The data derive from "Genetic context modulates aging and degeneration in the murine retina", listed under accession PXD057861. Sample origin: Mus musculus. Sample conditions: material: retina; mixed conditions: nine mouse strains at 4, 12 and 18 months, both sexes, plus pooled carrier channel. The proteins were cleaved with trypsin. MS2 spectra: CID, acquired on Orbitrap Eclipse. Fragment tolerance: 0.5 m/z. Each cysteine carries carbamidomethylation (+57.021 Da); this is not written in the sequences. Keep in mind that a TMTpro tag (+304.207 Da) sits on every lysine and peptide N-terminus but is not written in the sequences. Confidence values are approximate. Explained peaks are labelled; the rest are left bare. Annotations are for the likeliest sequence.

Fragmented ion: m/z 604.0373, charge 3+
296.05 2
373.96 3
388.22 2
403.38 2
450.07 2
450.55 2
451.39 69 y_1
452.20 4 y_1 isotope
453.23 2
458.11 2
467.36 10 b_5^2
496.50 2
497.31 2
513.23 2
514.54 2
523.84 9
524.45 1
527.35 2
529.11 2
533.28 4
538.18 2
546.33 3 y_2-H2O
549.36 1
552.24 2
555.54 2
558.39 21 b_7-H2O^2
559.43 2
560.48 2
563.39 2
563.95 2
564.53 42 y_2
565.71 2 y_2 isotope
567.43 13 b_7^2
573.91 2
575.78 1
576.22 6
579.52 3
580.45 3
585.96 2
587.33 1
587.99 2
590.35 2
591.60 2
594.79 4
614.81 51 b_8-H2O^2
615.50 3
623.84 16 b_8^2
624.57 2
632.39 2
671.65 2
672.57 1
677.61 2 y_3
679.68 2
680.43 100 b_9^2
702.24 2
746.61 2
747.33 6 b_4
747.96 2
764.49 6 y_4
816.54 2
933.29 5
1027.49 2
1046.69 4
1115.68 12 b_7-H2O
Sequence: VVEDWLSLLK (99%)
Modified residues: only the fixed ones
Intensity explained: 75%
Bond coverage: 6 of 9
Protein match: Protein tyrosine phosphatase type IVA 3 (Ptp4a3, Q9D658)
Protein's organism: Mus musculus
Residues whose order the peaks leave open: V1-D4